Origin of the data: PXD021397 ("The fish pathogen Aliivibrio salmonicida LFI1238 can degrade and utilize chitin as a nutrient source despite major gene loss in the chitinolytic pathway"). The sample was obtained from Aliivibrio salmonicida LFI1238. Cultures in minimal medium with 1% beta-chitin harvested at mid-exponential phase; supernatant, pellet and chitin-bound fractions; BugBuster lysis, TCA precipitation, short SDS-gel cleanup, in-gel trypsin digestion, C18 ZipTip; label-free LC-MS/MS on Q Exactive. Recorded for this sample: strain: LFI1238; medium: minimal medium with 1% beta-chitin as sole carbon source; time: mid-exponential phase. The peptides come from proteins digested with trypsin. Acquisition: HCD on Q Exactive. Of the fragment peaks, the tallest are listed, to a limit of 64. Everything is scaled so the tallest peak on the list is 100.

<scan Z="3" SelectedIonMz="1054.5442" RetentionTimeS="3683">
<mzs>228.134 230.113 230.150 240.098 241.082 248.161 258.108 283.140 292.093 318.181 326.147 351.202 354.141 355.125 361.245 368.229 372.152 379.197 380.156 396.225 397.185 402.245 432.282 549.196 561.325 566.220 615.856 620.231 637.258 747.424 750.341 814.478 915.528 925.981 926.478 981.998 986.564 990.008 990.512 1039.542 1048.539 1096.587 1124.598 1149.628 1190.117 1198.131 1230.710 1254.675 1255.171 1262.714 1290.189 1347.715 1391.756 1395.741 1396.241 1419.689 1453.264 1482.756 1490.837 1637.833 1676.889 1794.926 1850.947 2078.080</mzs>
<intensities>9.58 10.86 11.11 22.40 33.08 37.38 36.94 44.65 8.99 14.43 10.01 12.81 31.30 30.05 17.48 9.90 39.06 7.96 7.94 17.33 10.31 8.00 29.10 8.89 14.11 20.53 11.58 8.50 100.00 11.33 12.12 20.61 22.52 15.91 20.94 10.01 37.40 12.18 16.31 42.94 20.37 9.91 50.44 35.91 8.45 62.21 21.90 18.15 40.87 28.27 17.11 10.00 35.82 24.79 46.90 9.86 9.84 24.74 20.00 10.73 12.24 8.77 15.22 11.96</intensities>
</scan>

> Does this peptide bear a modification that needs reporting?
None.

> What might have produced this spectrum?
QENPNALFGIVQGGVYEDLRDVSVEALTK (prob. 0.99)

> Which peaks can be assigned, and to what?
228.134 -> internal VQ; 230.113 -> a2; 230.150 -> y2-H2O; 240.098 -> b2-H2O; 241.082 -> b2-NH3; 248.161 -> y2; 258.108 -> b2; 283.140 -> internal PNA; 318.181 -> internal LFG; 326.147 -> internal NPN; 354.141 -> b3-H2O; 355.125 -> b3-NH3; 361.245 -> y3; 372.152 -> b3; 396.225 -> internal PNAL; 397.185 -> internal NPNA; 432.282 -> y4; 561.325 -> y5; 566.220 -> b5-NH3; 615.856 -> y11 2+; 637.258 -> b6-NH3; 747.424 -> y7; 750.341 -> b7-NH3; 925.981 -> y17 2+; 926.478 -> y17 2+ isotope; 990.008 -> y18 2+; 990.512 -> y18 2+ isotope; 1039.542 -> y19 2+; 1048.539 -> parent-H2O 3+; 1124.598 -> y21 2+; 1198.131 -> y22 2+; 1230.710 -> y11; 1254.675 -> y23 2+; 1255.171 -> y23 2+ isotope; 1290.189 -> y24 2+; 1395.741 -> y26 2+; 1396.241 -> y26 2+ isotope; 1637.833 -> y14; 1850.947 -> y17; 2078.080 -> y19

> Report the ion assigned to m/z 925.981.
Ion y17 2+ is the peak at m/z 925.981: the last 17 residues (GGVYEDLRDVSVEALTK), charge 2+.

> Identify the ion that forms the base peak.
Peak m/z 637.258 -> b6-NH3: the first 6 residues (QENPNA), charge 1+ after loss of ammonia.

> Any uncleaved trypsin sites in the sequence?
The number of missed sites is 1: after R20.

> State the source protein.
Queuine tRNA-ribosyltransferase (tgt, B6EK65), residues 176 to 204.